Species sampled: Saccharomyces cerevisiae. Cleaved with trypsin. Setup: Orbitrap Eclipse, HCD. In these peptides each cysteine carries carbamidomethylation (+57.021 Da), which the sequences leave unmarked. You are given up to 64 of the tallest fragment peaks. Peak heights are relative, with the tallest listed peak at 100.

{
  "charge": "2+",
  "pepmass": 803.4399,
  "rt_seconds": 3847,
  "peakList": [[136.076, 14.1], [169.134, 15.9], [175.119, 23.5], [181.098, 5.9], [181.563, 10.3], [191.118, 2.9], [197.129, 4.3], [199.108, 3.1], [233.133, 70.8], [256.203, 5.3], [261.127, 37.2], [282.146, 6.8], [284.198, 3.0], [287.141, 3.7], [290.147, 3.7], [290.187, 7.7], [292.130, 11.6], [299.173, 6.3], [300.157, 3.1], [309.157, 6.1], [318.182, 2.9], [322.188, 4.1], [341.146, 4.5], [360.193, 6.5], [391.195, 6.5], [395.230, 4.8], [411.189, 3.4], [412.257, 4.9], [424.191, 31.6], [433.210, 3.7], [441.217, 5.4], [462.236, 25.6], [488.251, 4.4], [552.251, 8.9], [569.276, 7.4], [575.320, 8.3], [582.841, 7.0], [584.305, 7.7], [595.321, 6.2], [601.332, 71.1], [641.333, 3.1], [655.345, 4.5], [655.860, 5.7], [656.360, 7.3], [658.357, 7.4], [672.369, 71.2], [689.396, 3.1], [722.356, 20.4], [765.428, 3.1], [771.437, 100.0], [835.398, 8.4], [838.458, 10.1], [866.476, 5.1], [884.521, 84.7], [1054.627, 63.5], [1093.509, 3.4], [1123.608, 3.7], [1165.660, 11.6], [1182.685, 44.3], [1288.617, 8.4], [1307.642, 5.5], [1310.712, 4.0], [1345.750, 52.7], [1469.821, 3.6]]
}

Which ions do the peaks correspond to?
  175.119 y1 +R
  290.147 y2 +D
  391.195 y3 +T
  601.332 y5 +PL
  672.369 y6 +A
  771.437 y7 +V
  884.521 y8 +I
  1054.627 y9 +K[Acetyl]
  1182.685 y10 +Q
  1345.750 y11 +Y
  261.127 b2 +M[Oxidation]I
  424.191 b3 +Y
  552.251 b4 +Q
  722.356 b5 +K[Acetyl]
  584.305 y5-NH3
  655.345 y6-NH3
  1165.660 y10-NH3
  582.841 y10-H2O(2+)
  197.129 b2-CH4SO
  360.193 b3-CH4SO
  488.251 b4-CH4SO
  658.357 b5-CH4SO
  233.133 a2
  256.203 K[Acetyl]I-CO internal
  284.198 K[Acetyl]I internal
  292.130 YQ internal
  299.173 QK[Acetyl] internal
  412.257 QK[Acetyl]I internal
  462.236 YQK[Acetyl] internal
  575.320 IYQK[Acetyl] internal
  136.076 immonium Y

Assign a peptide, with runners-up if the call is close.
1) M[Oxidation]IYQK[Acetyl]IVAPLTDR (secure)